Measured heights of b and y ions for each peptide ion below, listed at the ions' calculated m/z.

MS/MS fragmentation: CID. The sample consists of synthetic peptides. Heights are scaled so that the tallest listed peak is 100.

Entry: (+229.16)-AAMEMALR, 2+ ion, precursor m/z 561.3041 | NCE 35
175.119 18 = y1; 288.203 3 = y2; 301.207 16 = b1; 359.240 3 = y3; 372.244 15 = b2;
490.281 74 = y4; 503.285 17 = b3; 619.323 8 = y5; 632.328 100 = b4; 750.364 17 = y6;
763.368 54 = b5; 821.401 34 = y7; 834.405 98 = b6; 947.489 39 = b7

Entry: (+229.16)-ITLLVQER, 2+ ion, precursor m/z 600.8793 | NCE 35
175.119 11 = y1; 304.162 3 = y2; 343.254 32 = b1; 432.220 6 = y3; 444.302 16 = b2;
531.289 15 = y4; 557.386 31 = b3; 644.373 20 = y5; 670.470 82 = b4; 757.457 23 = y6;
769.539 62 = b5; 858.504 100 = y7; 897.597 29 = b6; 1026.640 38 = b7

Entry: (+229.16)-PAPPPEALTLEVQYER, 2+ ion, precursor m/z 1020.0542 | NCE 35
398.260 43 = b2; 467.225 1 = y3; 495.313 3 = b3; 575.809 1 = y9²⁺; 595.283 2 = y4;
694.352 11 = y5; 772.901 26 = y13²⁺; 818.461 9 = b6; 821.428 29 = y14²⁺; 823.394 6 = y6;
856.946 1 = y15²⁺; 889.498 7 = b7; 936.479 5 = y7; 1002.582 11 = b8; 1037.526 7 = y8;
1103.630 3 = b9; 1150.610 6 = y9; 1216.714 3 = b10; 1221.647 12 = y10; 1345.756 9 = b11;
1350.690 3 = y11; 1444.825 2 = b12; 1447.743 13 = y12; 1544.796 21 = y13; 1572.883 2 = b13;
1641.848 100 = y14; 1712.885 6 = y15; 1864.989 7 = b15

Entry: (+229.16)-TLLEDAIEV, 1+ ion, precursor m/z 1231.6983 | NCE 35
444.302 5 = b2; 557.386 10 = b3; 686.429 15 = b4; 801.456 79 = b5; 872.493 68 = b6;
985.577 100 = b7; 1114.619 86 = b8

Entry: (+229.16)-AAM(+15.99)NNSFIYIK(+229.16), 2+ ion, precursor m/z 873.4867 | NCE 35
301.207 17 = b1; 372.244 27 = b2; 376.276 100 = y1; 489.360 42 = y2; 519.280 10 = b3;
633.323 10 = b4; 652.423 85 = y3; 687.868 2 = y9²⁺; 723.387 1 = y10²⁺; 747.366 12 = b5;
765.507 26 = y4; 834.398 37 = b6; 912.576 21 = y5; 981.466 17 = b7; 999.608 19 = y6;
1094.550 37 = b8; 1113.651 20 = y7; 1227.693 15 = y8; 1257.614 33 = b9; 1370.698 29 = b10;
1374.729 12 = y9; 1445.766 5 = y10

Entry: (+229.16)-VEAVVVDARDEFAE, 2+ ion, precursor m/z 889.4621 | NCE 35
329.239 4 = b1; 458.281 12 = b2; 529.318 11 = b3; 584.848 2 = b9²⁺; 610.235 1 = y5;
628.387 18 = b4; 642.361 14 = b10²⁺; 706.883 14 = b11²⁺; 727.455 17 = b5; 766.337 5 = y6;
780.417 14 = b12²⁺; 815.936 25 = b13²⁺; 826.524 13 = b6; 837.374 100 = y7; 941.551 74 = b7;
952.401 6 = y8; 1012.588 2 = b8; 1051.469 5 = y9; 1150.537 11 = y10; 1249.606 6 = y11;
1320.643 8 = y12; 1449.686 7 = y13

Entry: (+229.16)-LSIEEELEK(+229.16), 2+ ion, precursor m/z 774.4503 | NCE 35
343.254 43 = b1; 376.276 63 = y1; 430.286 43 = b2; 505.318 34 = y2; 543.370 29 = b3;
618.402 59 = y3; 672.413 68 = b4; 747.445 45 = y4; 801.456 49 = b5; 876.488 59 = y5;
930.498 69 = b6; 1005.530 62 = y6; 1043.582 38 = b7; 1118.614 30 = y7; 1172.625 69 = b8;
1205.646 100 = y8

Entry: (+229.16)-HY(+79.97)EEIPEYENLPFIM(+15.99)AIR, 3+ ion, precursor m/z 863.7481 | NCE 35
288.203 1 = y2; 359.240 3 = y3; 367.229 2 = b1; 432.244 5 = y7²⁺; 434.676 4 = b4²⁺;
488.786 6 = y8²⁺; 491.218 6 = b5²⁺; 506.276 7 = y4; 539.744 2 = b6²⁺; 545.807 2 = y9²⁺;
604.265 12 = b7²⁺; 610.259 4 = b2; 619.360 7 = y5; 685.797 9 = b8²⁺; 691.860 4 = y11²⁺;
739.301 5 = b3; 750.318 22 = b9²⁺; 756.382 3 = y12²⁺; 766.428 7 = y6; 804.908 68 = y13²⁺;
807.340 60 = b10²⁺; 868.344 6 = b4; 912.408 3 = b12²⁺; 976.565 8 = y8; 981.428 100 = b5;
985.942 8 = b13²⁺; 990.493 1 = y16²⁺; 1042.484 12 = b14²⁺; 1078.481 2 = b6; 1090.608 11 = y9;
1116.002 5 = b15²⁺; 1151.521 6 = b16²⁺; 1207.523 15 = b7; 1219.650 6 = y10; 1370.587 2 = b8;
1382.714 3 = y11; 1499.629 1 = b9; 1726.756 1 = b11

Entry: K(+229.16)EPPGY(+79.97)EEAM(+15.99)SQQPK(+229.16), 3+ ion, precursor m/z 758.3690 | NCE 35
292.684 1 = b3²⁺; 341.210 6 = b4²⁺; 365.226 2 = y4²⁺; 376.276 10 = y1; 408.742 1 = y5²⁺;
473.328 60 = y2; 482.260 2 = y6²⁺; 487.308 14 = b2; 491.236 3 = b6²⁺; 517.779 3 = y7²⁺;
555.757 4 = b7²⁺; 582.300 2 = y8²⁺; 584.361 8 = b3; 601.387 14 = y3; 620.278 7 = b8²⁺;
646.821 4 = y9²⁺; 655.797 6 = b9²⁺; 681.413 4 = b4; 729.446 32 = y4; 738.435 11 = b5;
768.336 1 = y10²⁺; 772.831 3 = b11²⁺; 816.478 8 = y5; 836.860 23 = b12²⁺; 845.373 3 = y12²⁺;
893.900 10 = y13²⁺; 900.889 100 = b13²⁺; 949.416 2 = b14²⁺; 958.421 1 = y14²⁺; 963.513 2 = y6;
981.464 1 = b6; 1034.550 1 = y7; 1110.507 1 = b7; 1239.550 1 = b8; 1310.587 2 = b9;
1457.622 1 = b10

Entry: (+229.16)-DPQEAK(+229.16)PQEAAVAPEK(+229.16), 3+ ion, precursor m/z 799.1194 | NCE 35
301.689 3 = y3²⁺; 345.197 35 = b1; 376.276 19 = y1; 386.742 1 = y5²⁺; 505.318 3 = y2;
564.327 32 = b6²⁺; 570.308 5 = b3; 586.330 2 = y9²⁺; 602.371 98 = y3; 612.853 4 = b7²⁺;
634.856 4 = y10²⁺; 673.408 56 = y4; 676.882 22 = b8²⁺; 699.351 17 = b4; 741.404 60 = b9²⁺;
770.388 12 = b5; 772.477 25 = y5; 776.922 55 = b10²⁺; 812.441 71 = b11²⁺; 813.485 14 = y11²⁺;
843.514 17 = y6; 849.004 28 = y12²⁺; 861.975 61 = b12²⁺; 897.494 100 = b13²⁺; 913.525 7 = y13²⁺;
914.551 19 = y7; 946.020 1 = b14²⁺; 977.554 3 = y14²⁺; 1010.541 10 = b15²⁺; 1026.080 82 = y15²⁺;
1043.593 6 = y8; 1127.646 12 = b6; 1171.652 1 = y9; 1224.699 1 = b7; 1268.705 27 = y10;
1793.980 1 = b13

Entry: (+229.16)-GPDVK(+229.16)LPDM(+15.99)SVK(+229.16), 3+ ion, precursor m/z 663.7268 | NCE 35
478.302 15 = b5²⁺; 499.271 38 = b3; 534.845 38 = b6²⁺; 640.884 100 = b8²⁺; 709.412 23 = y4;
714.402 38 = b9²⁺; 745.954 46 = y9²⁺; 921.491 8 = y6

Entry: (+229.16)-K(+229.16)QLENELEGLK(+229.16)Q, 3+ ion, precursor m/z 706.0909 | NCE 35
294.218 2 = b1²⁺; 358.247 5 = b2²⁺; 414.789 5 = b3²⁺; 479.310 16 = b4²⁺; 504.334 13 = y2;
536.332 13 = b5²⁺; 587.428 11 = b1; 600.853 70 = b6²⁺; 617.418 6 = y3; 644.851 2 = y9²⁺;
657.395 100 = b7²⁺; 674.440 35 = y4; 715.487 1 = b2; 721.916 34 = b8²⁺; 750.427 27 = b9²⁺;
803.482 21 = y5; 806.969 7 = b10²⁺; 828.571 2 = b3; 916.567 10 = y6; 957.613 4 = b4;
985.598 2 = b11²⁺; 1045.609 3 = y7; 1071.656 1 = b5; 1159.652 5 = y8; 1200.699 2 = b6;
1288.695 3 = y9